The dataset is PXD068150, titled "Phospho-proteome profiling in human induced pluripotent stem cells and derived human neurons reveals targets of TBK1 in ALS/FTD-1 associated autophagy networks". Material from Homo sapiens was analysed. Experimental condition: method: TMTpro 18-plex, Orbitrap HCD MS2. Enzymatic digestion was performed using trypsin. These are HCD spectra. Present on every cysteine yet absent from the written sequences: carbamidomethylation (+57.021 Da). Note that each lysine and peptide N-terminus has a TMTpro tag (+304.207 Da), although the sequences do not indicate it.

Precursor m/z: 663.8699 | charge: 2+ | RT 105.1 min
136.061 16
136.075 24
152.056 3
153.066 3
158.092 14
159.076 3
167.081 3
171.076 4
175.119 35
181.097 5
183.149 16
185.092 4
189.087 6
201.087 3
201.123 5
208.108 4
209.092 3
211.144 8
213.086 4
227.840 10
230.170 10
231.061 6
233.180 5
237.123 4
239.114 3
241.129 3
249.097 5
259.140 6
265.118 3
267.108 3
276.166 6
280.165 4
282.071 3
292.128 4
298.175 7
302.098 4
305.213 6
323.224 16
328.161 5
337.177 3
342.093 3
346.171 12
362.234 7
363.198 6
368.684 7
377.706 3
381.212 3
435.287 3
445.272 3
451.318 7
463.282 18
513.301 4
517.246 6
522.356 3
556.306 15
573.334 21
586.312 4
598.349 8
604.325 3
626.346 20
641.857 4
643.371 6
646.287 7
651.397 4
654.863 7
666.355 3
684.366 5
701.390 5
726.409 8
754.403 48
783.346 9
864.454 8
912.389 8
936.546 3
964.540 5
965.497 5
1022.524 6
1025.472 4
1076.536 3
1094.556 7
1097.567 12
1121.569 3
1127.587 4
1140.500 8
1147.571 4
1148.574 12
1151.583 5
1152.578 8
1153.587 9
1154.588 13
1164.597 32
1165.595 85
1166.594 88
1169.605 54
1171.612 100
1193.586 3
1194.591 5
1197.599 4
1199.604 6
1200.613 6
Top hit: GTYQPLSTR
Match probability: 99%
Modified residues: only the fixed ones; Chemical formula: C52[13C]7H96N14[15N]2O18; Precursor error: -0.9 ppm; Share of listed intensity explained: 29%; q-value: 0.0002; Protein match: WD repeat-containing protein 46 (WDR46, O15213); Residues: 390-398; Species: Homo sapiens; Stretches of unproven order: P5-L6
Marked peaks: Imm-Y = 136.075, y1-NH3 = 158.092, y1 = 175.119, y2-NH3 = 259.140, y2 = 276.166, int PLS-H2O = 280.165, int PLS = 298.175, intact tag = 305.213, y3-NH3 = 346.171, b1 = 362.234, y3 = 363.198, a2 = 435.287, b2-H2O = 445.272, b2 = 463.282, y5-NH3 = 556.306, y5 = 573.334, a3 = 598.349, b3 = 626.346, precursor-H2O^2 = 654.863, y6-NH3 = 684.366, y6 = 701.390, a4 = 726.409, b4 = 754.403, y7 = 864.454, a6 = 936.546, b6 = 964.540, y8 = 965.497